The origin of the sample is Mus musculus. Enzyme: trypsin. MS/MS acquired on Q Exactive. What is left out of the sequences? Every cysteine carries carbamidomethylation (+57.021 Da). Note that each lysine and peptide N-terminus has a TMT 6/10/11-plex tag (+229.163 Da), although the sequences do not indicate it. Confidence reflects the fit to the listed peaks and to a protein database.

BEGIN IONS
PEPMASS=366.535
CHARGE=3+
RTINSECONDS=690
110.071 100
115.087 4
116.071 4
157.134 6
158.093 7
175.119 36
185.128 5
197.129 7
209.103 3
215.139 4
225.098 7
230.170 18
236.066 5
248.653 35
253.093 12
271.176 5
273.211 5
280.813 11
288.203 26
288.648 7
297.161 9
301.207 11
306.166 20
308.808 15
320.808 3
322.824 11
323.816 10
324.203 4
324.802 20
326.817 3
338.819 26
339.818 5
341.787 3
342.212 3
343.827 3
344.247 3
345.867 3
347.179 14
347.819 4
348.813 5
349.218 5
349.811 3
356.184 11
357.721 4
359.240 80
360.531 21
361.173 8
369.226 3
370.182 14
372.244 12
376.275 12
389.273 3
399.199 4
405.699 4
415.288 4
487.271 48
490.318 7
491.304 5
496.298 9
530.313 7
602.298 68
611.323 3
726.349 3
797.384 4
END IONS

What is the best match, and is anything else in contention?
AADDHALR (confidence 0.99)

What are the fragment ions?
m/z 175.119: y1
m/z 288.203: y2
m/z 359.240: y3
m/z 496.298: y4
m/z 248.653: y4^2+
m/z 611.323: y5
m/z 306.166: y5^2+
m/z 726.349: y6
m/z 797.384: y7
m/z 399.199: y7^2+
m/z 301.207: b1
m/z 372.244: b2
m/z 487.271: b3
m/z 602.298: b4
m/z 370.182: b5^2+
m/z 405.699: b6^2+
m/z 158.093: y1-NH3
m/z 271.176: y2-NH3
m/z 342.212: y3-NH3
m/z 297.161: y5-H2O^2+
m/z 361.173: b5-H2O^2+
m/z 273.211: a1
m/z 344.247: a2
m/z 360.531: precursor-H2O^3+
m/z 157.134: internal AL-CO
m/z 185.128: internal AL
m/z 209.103: internal HA
m/z 225.098: internal DH-CO
m/z 253.093: internal DH
m/z 110.071: Imm-H
m/z 230.170: tag ion

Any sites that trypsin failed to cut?
None present.